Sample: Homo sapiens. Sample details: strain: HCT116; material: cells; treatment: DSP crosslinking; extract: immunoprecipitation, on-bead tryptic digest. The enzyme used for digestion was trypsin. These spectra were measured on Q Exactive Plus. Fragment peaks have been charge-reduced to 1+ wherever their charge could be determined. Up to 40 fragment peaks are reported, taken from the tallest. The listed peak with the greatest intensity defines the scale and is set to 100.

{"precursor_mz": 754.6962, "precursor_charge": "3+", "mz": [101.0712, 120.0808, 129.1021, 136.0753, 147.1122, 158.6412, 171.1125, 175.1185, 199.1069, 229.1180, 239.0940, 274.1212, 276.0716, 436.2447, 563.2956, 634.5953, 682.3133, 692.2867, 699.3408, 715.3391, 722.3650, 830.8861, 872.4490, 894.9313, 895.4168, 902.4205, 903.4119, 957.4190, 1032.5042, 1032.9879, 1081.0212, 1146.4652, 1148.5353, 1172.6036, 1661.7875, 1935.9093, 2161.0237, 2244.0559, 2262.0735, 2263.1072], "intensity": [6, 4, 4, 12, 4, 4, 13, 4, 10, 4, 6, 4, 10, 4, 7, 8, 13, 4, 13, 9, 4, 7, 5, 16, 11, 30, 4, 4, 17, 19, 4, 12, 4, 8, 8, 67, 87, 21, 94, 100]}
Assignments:
* 101.0712 = imm Q
* 120.0808 = imm F
* 136.0753 = imm Y
* 171.1125 = a2
* 175.1185 = y1
* 199.1069 = b2
* 436.2447 = b7^2
* 563.2956 = y4
* 830.8861 = y13^2
* 894.9313 = y14^2
* 957.4190 = y7
* 1032.5042 = y16^2
* 1081.0212 = y17^2
* 1935.9093 = y15
* 2161.0237 = y17
* 2262.0735 = parent
Ranked matches:
  TPQFQLRPSYSSC[Carbamidomethyl]FPQYR - very strong, 99%
Monoisotopic mass: 2261.0688 Da
Share of listed intensity explained: 53%
Protein: Keratinocyte proline-rich protein (KPRP, Q5T749)
Position in protein: 205-222
Neutral mass: 2261.067 Da
Termini: one end was not made by the enzyme
Order not fixed by the main ion series: L6-R7, P8-S11, S12-F14, P15-Y17